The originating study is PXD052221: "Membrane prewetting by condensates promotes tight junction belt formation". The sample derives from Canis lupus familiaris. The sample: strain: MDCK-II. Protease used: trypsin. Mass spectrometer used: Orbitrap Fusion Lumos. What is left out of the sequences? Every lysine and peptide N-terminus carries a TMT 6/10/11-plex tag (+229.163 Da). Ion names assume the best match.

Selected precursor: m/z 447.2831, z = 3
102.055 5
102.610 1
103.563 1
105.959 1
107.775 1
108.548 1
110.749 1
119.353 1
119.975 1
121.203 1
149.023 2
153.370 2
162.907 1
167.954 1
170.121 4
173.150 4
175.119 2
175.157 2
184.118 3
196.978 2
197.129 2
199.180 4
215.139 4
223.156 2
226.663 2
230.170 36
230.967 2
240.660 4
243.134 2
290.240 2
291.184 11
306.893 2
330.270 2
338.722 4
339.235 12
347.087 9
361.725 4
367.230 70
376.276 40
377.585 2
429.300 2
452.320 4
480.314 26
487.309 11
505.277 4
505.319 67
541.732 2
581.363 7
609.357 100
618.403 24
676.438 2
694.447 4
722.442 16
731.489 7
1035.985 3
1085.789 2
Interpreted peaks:
y1 +K: 376.28
y2 +E: 505.32
y3 +I: 618.40
y4 +L: 731.49
y6 2+ +LE: 487.31
b1 +H: 367.23
b1 2+: 184.12
b2 +L: 480.31
b2 2+: 240.66
b3 +E: 609.36
b4 +L: 722.44
b4 2+: 361.73
a1: 339.24
a2: 452.32
a3: 581.36
a4: 694.45
LE-CO internal: 215.14
LE internal: 243.13
imm E: 102.06
tag ion: 230.17
Call: HLELIEK (high, 99%)
Elemental formula: C56[13C]8H108N12[15N]2O16
Error: -0.2 ppm
Cleavages seen: 6 of 6
Neutral mass: 1338.827 Da
Stretches of unproven order: none